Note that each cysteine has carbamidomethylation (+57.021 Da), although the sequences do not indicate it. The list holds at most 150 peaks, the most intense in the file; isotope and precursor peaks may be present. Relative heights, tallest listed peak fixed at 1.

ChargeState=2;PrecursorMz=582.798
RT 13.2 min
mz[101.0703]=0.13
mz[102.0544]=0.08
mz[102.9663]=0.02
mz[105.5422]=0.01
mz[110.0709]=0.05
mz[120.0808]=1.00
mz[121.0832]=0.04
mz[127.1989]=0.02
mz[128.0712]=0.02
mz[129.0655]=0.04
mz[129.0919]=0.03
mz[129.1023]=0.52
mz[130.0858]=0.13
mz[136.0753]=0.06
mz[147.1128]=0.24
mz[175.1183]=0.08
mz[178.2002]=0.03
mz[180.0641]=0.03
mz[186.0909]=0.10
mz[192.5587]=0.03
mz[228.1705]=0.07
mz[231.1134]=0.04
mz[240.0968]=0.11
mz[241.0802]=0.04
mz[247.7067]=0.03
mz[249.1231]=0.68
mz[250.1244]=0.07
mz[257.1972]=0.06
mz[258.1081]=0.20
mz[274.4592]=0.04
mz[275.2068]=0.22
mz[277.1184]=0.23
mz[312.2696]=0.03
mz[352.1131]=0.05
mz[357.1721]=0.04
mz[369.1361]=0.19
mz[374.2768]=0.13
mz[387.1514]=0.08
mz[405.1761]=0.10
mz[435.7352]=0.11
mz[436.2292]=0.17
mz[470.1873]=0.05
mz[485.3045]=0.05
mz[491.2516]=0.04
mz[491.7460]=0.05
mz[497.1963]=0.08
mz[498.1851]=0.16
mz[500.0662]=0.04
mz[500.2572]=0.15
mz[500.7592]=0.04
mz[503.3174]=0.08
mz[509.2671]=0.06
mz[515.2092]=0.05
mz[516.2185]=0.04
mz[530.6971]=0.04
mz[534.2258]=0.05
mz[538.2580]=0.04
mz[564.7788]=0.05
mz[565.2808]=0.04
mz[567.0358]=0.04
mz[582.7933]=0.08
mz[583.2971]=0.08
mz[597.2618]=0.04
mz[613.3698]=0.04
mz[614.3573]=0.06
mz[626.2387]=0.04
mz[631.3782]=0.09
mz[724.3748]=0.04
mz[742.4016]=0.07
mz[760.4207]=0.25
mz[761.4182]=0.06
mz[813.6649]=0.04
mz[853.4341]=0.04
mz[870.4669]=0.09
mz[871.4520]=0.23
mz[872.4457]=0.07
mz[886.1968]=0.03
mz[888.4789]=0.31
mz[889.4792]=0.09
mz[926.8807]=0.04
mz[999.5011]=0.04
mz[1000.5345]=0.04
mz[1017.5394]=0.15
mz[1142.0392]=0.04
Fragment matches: 120.08 [Imm-F], 249.12 [a2+], 129.10 [y1-H2O+], 888.48 [y7+], 760.42 [y6+], 147.11 [y1+], 871.45 [y7-NH3+], 277.12 [b2+], 275.21 [y2+], 258.11 [internal EQ], 436.23 [y7-NH3++], 500.26 [y8-H2O++], 130.09 [y1-NH3+], 374.28 [y3+], 101.07 [Imm-Q], 240.10 [internal EQ-H2O], 435.74 [y7-H2O++], 405.18 [b3+], 889.48 [y7+ 13C], 870.47 [y7-H2O+], 631.38 [y5+], 102.05 [Imm-E], 503.32 [y4+], 387.15 [internal EQE], 250.12 [a2+ 13C], 742.40 [y6-H2O+], 228.17 [internal VK], 257.20 [y2-H2O+], 761.42 [y6+ 13C], 614.36 [y5-NH3+], 509.27 [y8++], 534.23 [b4+], 485.30 [y4-H2O+], 515.21 [internal EQEQ], 500.76 [y8-H2O++ 13C], 121.08 [Imm-F 13C], 999.50 [y8-H2O+], 613.37 [y5-H2O+]
Possible peptides:
  FEQEQEVKK: confident
Mods: none
Intensity explained: 72%
Bond coverage: 8 of 8
Order taken from the database: none

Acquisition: The sample: run type: standard. Fragment ions were generated by HCD. Source: synthetic peptides.